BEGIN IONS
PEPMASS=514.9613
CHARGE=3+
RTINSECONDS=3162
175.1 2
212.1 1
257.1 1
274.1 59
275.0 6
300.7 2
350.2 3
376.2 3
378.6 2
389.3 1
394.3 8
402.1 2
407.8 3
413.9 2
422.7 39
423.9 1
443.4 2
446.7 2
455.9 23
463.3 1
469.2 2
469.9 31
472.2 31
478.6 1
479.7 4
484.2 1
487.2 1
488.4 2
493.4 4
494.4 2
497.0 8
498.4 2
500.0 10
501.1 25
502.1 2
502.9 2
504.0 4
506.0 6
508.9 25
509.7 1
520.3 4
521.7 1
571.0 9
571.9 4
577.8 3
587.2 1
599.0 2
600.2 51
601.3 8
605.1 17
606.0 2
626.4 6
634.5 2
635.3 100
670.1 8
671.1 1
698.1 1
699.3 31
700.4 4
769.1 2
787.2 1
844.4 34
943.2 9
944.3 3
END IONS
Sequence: [TMT6plex]-TAVVVGT[Dehydrated]VTDDVR, 85% or anything else, 15%
Explained intensity: 80%; Bond coverage: 9 of 12; Taxon: Mus musculus
Fragment matches: 274.1 [y2+] | 394.3 [y7++] | 422.7 [y8++] | 469.9 [b8++] | 472.2 [y9++] | 501.1 [b3+] | 502.1 [b3+ 13C] | 504.0 [y4+] | 508.9 [precursor-H2O+++] | 520.3 [b9++] | 571.0 [y11++] | 577.8 [b10++] | 600.2 [b4+] | 601.3 [b4+ 13C] | 605.1 [y5+] | 606.0 [y5+ 13C] | 626.4 [b11-H2O++] | 635.3 [b11++] | 699.3 [b5+] | 700.4 [b5+ 13C] | 844.4 [y8+] | 943.2 [y9+] | 944.3 [y9+ 13C]

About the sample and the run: The sample derives from Mus musculus. Digestion protease: trypsin. Fragmentation was carried out by CID. MS2 resolution: low (0.5 m/z tolerance).